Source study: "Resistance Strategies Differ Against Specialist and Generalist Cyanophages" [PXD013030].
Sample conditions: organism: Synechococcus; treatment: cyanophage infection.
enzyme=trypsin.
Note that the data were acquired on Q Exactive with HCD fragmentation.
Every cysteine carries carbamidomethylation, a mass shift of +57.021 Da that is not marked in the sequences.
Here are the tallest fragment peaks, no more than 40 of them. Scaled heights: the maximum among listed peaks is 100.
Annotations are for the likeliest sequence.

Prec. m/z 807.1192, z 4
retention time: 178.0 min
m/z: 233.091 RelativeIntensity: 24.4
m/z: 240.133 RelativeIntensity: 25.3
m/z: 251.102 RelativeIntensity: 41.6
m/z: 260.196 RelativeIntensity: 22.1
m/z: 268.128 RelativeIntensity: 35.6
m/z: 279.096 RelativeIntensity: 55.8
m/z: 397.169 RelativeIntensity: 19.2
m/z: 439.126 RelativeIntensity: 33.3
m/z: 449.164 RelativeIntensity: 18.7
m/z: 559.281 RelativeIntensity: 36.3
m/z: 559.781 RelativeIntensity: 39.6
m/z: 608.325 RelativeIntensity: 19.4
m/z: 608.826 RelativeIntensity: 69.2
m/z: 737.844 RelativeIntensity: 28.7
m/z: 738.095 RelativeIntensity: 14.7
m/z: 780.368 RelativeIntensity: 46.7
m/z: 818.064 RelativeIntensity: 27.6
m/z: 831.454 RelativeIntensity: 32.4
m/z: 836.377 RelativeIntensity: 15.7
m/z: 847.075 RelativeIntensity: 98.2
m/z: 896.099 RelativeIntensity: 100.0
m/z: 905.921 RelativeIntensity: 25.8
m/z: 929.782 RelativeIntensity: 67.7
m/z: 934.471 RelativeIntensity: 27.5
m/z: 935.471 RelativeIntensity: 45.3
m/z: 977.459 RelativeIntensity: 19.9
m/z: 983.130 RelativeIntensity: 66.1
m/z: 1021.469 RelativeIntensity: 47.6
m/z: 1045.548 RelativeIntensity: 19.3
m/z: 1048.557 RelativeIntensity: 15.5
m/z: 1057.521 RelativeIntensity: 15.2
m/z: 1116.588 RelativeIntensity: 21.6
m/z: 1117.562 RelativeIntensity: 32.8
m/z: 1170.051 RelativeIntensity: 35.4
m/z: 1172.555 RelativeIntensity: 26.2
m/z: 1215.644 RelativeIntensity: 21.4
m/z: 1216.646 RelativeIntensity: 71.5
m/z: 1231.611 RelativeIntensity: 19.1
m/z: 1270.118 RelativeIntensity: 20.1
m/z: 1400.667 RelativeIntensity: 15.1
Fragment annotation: a2 = 251.102, y2 = 260.196, b2 = 279.096, b3 = 439.126, y22^3 = 780.368, y23^3 = 818.064, y24^3 = 847.075, y25^3 = 896.099, y17^2 = 905.921, y26^3 = 929.782, y27^3 = 983.130, y28^3 = 1021.469, y10 = 1045.548, y11 = 1116.588, y22^2 = 1170.051, y12 = 1231.611, y24^2 = 1270.118
Call: YDCTFSLGDSLRPGCQHDASDAAQLAELK (confidence 90%)
Explained intensity: 53%; Backbone bonds with an ion: 12 of 28; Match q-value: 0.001; Order taken from the database: G8-R12, P13-H17, S20-E27, L28-K29